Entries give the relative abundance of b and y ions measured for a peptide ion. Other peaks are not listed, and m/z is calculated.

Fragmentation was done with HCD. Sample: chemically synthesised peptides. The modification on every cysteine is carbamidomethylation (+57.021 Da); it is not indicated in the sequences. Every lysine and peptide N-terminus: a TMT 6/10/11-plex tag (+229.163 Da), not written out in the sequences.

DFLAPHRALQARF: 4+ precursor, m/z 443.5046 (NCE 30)
• 166.086   3 = y1
• 333.526   2 = y8^3
• 345.197   14 = b1
• 365.877   22 = y9^3
• 389.556   3 = y10^3
• 393.224   2 = y3
• 431.256   4 = y7^2
• 492.266   44 = b2
• 499.786   17 = y8^2
• 521.283   2 = y4
• 548.312   100 = y9^2
• 583.831   20 = y10^2
• 605.350   33 = b3
• 640.373   1 = y11^2
• 676.387   8 = b4
• 705.404   2 = y6

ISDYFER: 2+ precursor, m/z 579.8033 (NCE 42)
• 175.119   79 = y1
• 304.162   7 = y2
• 343.254   16 = b1
• 430.286   8 = b2
• 451.230   6 = y3
• 545.313   100 = b3
• 614.293   55 = y4
• 708.377   32 = b4
• 729.320   2 = y5
• 816.352   11 = y6
• 855.445   7 = b5

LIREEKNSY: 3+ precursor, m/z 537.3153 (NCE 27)
• 182.081   47 = y1
• 269.113   49 = y2
• 306.723   42 = b3^2
• 343.254   44 = b1
• 371.245   33 = b4^2
• 435.766   72 = b5^2
• 456.338   53 = b2
• 577.804   21 = y7^2
• 614.395   21 = b6^2
• 634.346   77 = y8^2
• 740.414   100 = y4
• 869.457   42 = y5
• 998.499   30 = y6

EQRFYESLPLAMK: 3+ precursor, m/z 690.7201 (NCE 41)
• 322.190   17 = b3^2
• 359.213   14 = b1
• 376.276   48 = y1
• 395.724   3 = b4^2
• 477.256   8 = b5^2
• 487.271   6 = b2
• 507.316   50 = y2
• 541.777   43 = b6^2
• 578.353   100 = y3
• 585.293   50 = b7^2
• 641.835   32 = b8^2
• 643.372   4 = b3
• 690.361   24 = b9^2
• 691.437   48 = y4
• 746.904   15 = b10^2
• 782.422   9 = b11^2
• 788.490   76 = y5
• 790.441   3 = b4
• 856.474   5 = y12^2
• 901.574   5 = y6
• 988.606   3 = y7
• 1082.547   21 = b6
• 1169.579   28 = b7
• 1282.663   15 = b8
• 1492.800   3 = b10
• 1563.837   3 = b11

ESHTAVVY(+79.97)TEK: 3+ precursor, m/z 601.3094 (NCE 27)
• 342.679   18 = b4^2
• 376.276   64 = y1
• 378.198   67 = b5^2
• 427.732   100 = b6^2
• 474.736   47 = y5^2
• 477.266   45 = b7^2
• 505.318   24 = y2
• 524.270   32 = y6^2
• 583.304   14 = b3
• 598.781   53 = b8^2
• 606.366   45 = y3
• 649.305   8 = b9^2
• 684.351   15 = b4
• 713.826   10 = b10^2
• 755.389   24 = b5
• 849.396   59 = y4
• 854.457   20 = b6
• 948.464   39 = y5
• 1047.532   14 = y6

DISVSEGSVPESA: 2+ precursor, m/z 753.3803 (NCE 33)
• 177.087   17 = y2
• 306.130   7 = y3
• 345.197   65 = b1
• 403.182   100 = y4
• 458.281   17 = b2
• 545.313   18 = b3
• 644.382   40 = b4
• 731.414   18 = b5
• 860.456   17 = b6
• 917.478   28 = b7
• 1004.510   89 = b8
• 1103.578   32 = b9

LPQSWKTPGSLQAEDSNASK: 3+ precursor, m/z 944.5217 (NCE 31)
• 343.254   78 = b1
• 376.276   14 = y1
• 463.308   14 = y2
• 534.345   7 = y3
• 568.366   4 = b3
• 589.796   1 = y9^2
• 599.871   14 = b6^2
• 648.388   8 = y4
• 650.395   33 = b7^2
• 655.398   4 = b4
• 727.432   6 = b9^2
• 735.420   38 = y5
• 766.891   11 = y13^2
• 770.948   12 = b10^2
• 817.415   3 = y14^2
• 827.490   14 = b11^2
• 841.477   4 = b5
• 850.447   14 = y6
• 891.519   26 = b12^2
• 927.038   11 = b13^2
• 979.489   17 = y7
• 991.559   15 = b14^2
• 996.044   7 = y15^2
• 1049.073   29 = b15^2
• 1050.526   24 = y8
• 1089.084   7 = y16^2
• 1092.589   4 = b16^2
• 1132.600   7 = y17^2
• 1149.610   8 = b17^2
• 1178.585   11 = y9
• 1185.129   6 = b18^2
• 1198.735   6 = b6
• 1228.645   3 = b19^2
• 1245.156   100 = y19^2
• 1291.669   4 = y10
• 1299.782   8 = b7
• 1378.701   3 = y11
• 1435.723   3 = y12
• 1532.775   18 = y13
• 1633.823   6 = y14

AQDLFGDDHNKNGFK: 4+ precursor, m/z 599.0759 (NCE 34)
• 301.207   8 = b1
• 376.276   37 = y1
• 429.266   14 = b2
• 434.928   29 = y7^3
• 473.270   20 = y8^3
• 511.612   8 = y9^3
• 523.344   8 = y2
• 526.337   37 = y5^2
• 530.619   15 = y10^3
• 544.293   100 = b3
• 579.642   10 = y11^3
• 583.358   87 = y6^2
• 605.313   14 = b12^3
• 614.793   14 = b9^2
• 617.337   13 = y12^3
• 624.320   7 = b13^3
• 651.888   22 = y7^2
• 657.377   55 = b4
• 671.815   12 = b10^2
• 673.343   3 = b14^3
• 694.409   18 = y4
• 709.401   11 = y8^2
• 766.915   8 = y9^2
• 795.425   34 = y10^2
• 804.445   10 = b5
• 861.467   3 = b6
• 868.960   17 = y11^2
• 976.494   17 = b7
• 1091.521   18 = b8

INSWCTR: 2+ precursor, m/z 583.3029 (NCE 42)
• 175.119   100 = y1
• 276.167   23 = y2
• 343.254   47 = b1
• 436.197   16 = y3
• 457.297   54 = b2
• 544.329   94 = b3
• 622.277   15 = y4
• 709.309   20 = y5
• 730.409   27 = b4
• 823.352   38 = y6
• 890.439   10 = b5

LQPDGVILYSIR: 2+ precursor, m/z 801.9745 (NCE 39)
• 175.119   44 = y1
• 288.203   7 = y2
• 343.254   100 = b1
• 375.235   9 = y3
• 471.313   84 = b2
• 538.298   8 = y4
• 651.382   9 = y5
• 683.393   26 = b4
• 740.414   15 = b5
• 764.466   8 = y6
• 839.482   36 = b6
• 863.535   2 = y7
• 920.556   76 = y8
• 952.567   23 = b7
• 1035.583   6 = y9
• 1065.651   12 = b8
• 1132.636   54 = y10
• 1228.714   3 = b9
• 1260.695   16 = y11
• 1315.746   2 = b10

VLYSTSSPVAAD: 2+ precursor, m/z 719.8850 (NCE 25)
• 205.082   18 = y2
• 276.119   27 = y3
• 472.240   36 = y5
• 605.386   18 = b3
• 793.466   18 = b5
• 880.498   27 = b6
• 967.530   100 = b7
• 1163.651   36 = b9
• 1234.688   9 = b10

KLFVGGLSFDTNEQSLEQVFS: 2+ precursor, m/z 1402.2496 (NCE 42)
• 253.118   7 = y2
• 587.428   84 = b1
• 700.512   52 = b2
• 761.955   100 = b10^2
• 812.479   14 = b11^2
• 847.581   69 = b3
• 869.501   26 = b12^2
• 934.022   22 = b13^2
• 946.649   35 = b4
• 998.051   10 = b14^2
• 1003.670   21 = b5
• 1041.567   2 = b15^2
• 1060.692   31 = b6
• 1173.776   24 = b7
• 1260.808   16 = b8
• 1407.876   5 = b9
• 1522.903   13 = b10